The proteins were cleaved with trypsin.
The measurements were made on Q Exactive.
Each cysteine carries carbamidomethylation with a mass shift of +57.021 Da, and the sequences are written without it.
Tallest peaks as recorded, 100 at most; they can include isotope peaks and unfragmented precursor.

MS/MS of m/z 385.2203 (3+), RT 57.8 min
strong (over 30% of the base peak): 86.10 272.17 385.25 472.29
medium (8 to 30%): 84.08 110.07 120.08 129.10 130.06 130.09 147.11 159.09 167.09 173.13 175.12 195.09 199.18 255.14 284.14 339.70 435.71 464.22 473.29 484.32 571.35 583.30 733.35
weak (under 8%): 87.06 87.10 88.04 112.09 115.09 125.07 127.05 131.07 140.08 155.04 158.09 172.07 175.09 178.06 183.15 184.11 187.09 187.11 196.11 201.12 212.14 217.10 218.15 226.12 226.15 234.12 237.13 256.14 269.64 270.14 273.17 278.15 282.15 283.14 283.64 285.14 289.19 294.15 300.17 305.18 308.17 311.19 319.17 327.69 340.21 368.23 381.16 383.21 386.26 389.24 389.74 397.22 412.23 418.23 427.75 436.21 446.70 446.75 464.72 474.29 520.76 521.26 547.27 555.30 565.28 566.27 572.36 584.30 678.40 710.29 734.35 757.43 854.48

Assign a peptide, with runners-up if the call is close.
GNKPWVSLPR (high)

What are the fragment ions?
84.08 -> immonium K-NH3 | 86.10 -> immonium L/I | 87.06 -> immonium N | 87.10 -> immonium L/I iso1 | 112.09 -> immonium R-NH3 | 155.04 -> b(2)-NH3 | 158.09 -> y(1)-NH3 | 159.09 -> immonium W | 172.07 -> b(2) | 173.13 -> internal-SL-CO | 175.12 -> y(1) | 187.11 -> internal-VS | 201.12 -> internal-SL | 226.15 -> internal-KP | 255.14 -> y(2)-NH3 | 256.14 -> internal-PW-CO | 272.17 -> y(2) | 273.17 -> y(2) iso1 | 282.15 -> b(3)-H2O | 283.14 -> b(3)-NH3 | 284.14 -> internal-PW | 285.14 -> internal-PW iso1 | 300.17 -> b(3) | 368.23 -> y(3)-NH3 | 383.21 -> internal-PWV | 397.22 -> b(4) | 412.23 -> internal-KPW | 427.75 -> y(7)^2 | 472.29 -> y(4) | 473.29 -> y(4) iso1 | 474.29 -> y(4) iso2 | 555.30 -> a(5) | 565.28 -> b(5)-H2O | 566.27 -> b(5)-NH3 | 571.35 -> y(5) | 572.36 -> y(5) iso1 | 583.30 -> b(5) | 584.30 -> b(5) iso1 | 757.43 -> y(6) | 854.48 -> y(7)
Probably mixed in: LLGHWEEAAK [z=3] - 147.11 -> y(1) | 218.15 -> y(2) | 289.19 -> y(3) | 418.23 -> y(4) | 547.27 -> y(5) | 733.35 -> y(6)